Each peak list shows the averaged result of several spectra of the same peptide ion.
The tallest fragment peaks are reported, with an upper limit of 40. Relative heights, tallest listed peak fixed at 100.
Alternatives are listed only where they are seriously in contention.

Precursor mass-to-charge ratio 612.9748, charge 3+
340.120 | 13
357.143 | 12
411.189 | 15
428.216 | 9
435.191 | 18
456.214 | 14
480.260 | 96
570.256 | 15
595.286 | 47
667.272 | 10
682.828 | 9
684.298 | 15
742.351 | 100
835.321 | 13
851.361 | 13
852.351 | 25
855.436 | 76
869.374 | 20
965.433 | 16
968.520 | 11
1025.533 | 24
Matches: {"QNNVNNQGLLFDPHAR": "near certain"}
Modifications: none | Elemental formula: C78H121N27O25 | Intensity explained: 92% | Residues whose order the peaks leave open: Q1-N3, P13-R16
Annotation: {"b3-NH3": 340.12, "b3": 357.14, "y7++": 428.22, "b4": 456.21, "y4": 480.26, "b5": 570.26, "y5": 595.29, "b6-NH3": 667.27, "y12-NH3++": 682.83, "b6": 684.30, "y6": 742.35, "b8-H2O": 851.36, "b8-NH3": 852.35, "y7": 855.44, "b8": 869.37, "b9-NH3": 965.43, "y8": 968.52, "y9": 1025.53}

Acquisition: The analysed material came from Zea mays. Fragment ions were generated by CID.